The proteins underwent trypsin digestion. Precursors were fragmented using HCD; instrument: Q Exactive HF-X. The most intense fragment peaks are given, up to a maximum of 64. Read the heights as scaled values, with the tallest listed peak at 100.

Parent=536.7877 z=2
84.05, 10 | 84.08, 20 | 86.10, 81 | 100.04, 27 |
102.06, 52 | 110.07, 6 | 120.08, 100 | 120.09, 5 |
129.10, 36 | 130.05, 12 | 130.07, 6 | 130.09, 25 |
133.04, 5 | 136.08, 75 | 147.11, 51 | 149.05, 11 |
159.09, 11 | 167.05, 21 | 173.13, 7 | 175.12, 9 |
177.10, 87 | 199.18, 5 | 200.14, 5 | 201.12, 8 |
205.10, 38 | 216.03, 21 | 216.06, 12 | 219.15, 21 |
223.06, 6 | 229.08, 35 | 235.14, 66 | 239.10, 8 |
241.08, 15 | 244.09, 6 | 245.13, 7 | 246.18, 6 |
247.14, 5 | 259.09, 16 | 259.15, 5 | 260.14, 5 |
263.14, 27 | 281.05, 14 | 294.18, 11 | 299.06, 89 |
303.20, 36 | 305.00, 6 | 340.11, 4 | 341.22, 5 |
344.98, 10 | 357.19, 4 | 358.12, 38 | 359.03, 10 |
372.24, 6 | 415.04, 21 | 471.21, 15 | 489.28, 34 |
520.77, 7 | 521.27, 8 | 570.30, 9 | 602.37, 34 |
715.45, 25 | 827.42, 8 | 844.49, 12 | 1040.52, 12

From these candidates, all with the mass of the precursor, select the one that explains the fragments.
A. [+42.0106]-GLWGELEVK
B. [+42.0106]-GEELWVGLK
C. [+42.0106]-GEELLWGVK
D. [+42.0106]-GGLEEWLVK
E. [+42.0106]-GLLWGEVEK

Option C, [+42.0106]-GEELLWGVK. Number of matched b and y ions: 3 for A, 8 for B, 11 for C, 3 for D and 2 for E.

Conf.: almost certain
Assignments: 84.05 [imm. E-H2O], 84.08 [imm. K-NH3], 86.10 [imm. L/I], 100.04 [b1], 102.06 [imm. E], 129.10 [y1-H2O], 130.09 [y1-NH3], 147.11 [y1], 159.09 [imm. W], 229.08 [b2], 246.18 [y2], 303.20 [y3], 340.11 [b3-H2O], 358.12 [b3], 471.21 [b4], 489.28 [y4], 602.37 [y5], 715.45 [y6], 844.49 [y7]